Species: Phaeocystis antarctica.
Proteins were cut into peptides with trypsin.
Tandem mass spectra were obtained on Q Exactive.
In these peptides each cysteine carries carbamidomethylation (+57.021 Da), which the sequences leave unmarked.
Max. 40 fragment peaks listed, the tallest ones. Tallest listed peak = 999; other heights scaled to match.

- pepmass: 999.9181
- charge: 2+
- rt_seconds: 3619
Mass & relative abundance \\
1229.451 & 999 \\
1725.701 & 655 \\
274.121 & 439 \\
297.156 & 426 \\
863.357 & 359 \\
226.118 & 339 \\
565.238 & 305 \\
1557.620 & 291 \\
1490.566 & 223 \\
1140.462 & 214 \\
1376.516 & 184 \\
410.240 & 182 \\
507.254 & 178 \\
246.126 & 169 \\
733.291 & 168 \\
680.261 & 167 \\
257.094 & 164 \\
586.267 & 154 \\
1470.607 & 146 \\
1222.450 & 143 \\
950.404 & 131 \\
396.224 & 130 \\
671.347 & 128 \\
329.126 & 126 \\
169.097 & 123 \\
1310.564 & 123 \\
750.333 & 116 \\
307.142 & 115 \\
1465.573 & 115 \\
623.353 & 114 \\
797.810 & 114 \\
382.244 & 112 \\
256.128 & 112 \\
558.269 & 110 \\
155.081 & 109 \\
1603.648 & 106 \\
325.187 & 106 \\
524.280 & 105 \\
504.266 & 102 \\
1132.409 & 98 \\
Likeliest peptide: ICPASCGICTEMDKDEL
How sure: 0.90
Not ruled out: nothing close
Mods: only the fixed ones; Error: +0.7 ppm; Backbone bonds with an ion: 7 of 16; Measured neutral mass: 1997.822 Da; Residues the ladder does not order: I1-C2, P3-A4, G7-I8, C9-E11, M12-D13, K14-L17
Fragment matches: {"246.126": "a2", "256.128": "internal PAS", "274.121": "b2", "329.126": "internal CPA", "504.266": "y4", "586.267": "internal PASCGI", "750.333": "y6", "863.357": "y15++", "1140.462": "y9", "1310.564": "y11", "1470.607": "y12", "1557.620": "y13", "1725.701": "y15"}
Further peaks fit a co-eluting peptide: VPGAALNFPCYEDGSNCK [z=2] - y2 307.142, b4 325.187, b5 396.224, y5 565.238, b7 623.353, y9 1132.409, y10 1229.451, y11 1376.516, y12 1490.566, y13 1603.648